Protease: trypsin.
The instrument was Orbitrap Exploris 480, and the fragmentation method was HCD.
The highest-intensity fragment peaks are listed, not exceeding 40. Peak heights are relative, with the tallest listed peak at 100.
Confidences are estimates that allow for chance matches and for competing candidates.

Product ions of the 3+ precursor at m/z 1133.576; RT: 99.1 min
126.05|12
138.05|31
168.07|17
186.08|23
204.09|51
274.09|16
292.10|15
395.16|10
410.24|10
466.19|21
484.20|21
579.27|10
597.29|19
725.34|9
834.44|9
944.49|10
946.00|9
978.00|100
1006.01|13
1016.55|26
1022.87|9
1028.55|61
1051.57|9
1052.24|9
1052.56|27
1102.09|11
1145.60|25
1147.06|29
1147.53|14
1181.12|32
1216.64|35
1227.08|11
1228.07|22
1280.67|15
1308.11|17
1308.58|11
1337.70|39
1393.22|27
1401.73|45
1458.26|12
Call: EDAPAIQNQAASTTLGDIDALAALKEQMEAGKK (confidence 0.90)
Mods: none; Formula: C143H240N40O53S; Calculated mass: 3397.7035 Da; Backbone bonds with an ion: 11 of 32; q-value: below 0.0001; Neutral mass: 3397.706 Da
Fragment assignments: y30^3 at 1028.55; y27^2 at 1401.73; y26^2 at 1337.70; y24^2 at 1216.64; y23^2 at 1181.12; y27-NH3^2 at 1393.22; y22^2 at 1145.60; b5 at 484.20; b5-H2O at 466.19; b6 at 597.29; y25^2 at 1280.67; y28^2 at 1458.26; y21^2 at 1102.09; PAIQ internal at 410.24; b4-H2O at 395.16; y18^2 at 944.49; b6-H2O at 579.27; b7 at 725.34; y20^2 at 1051.57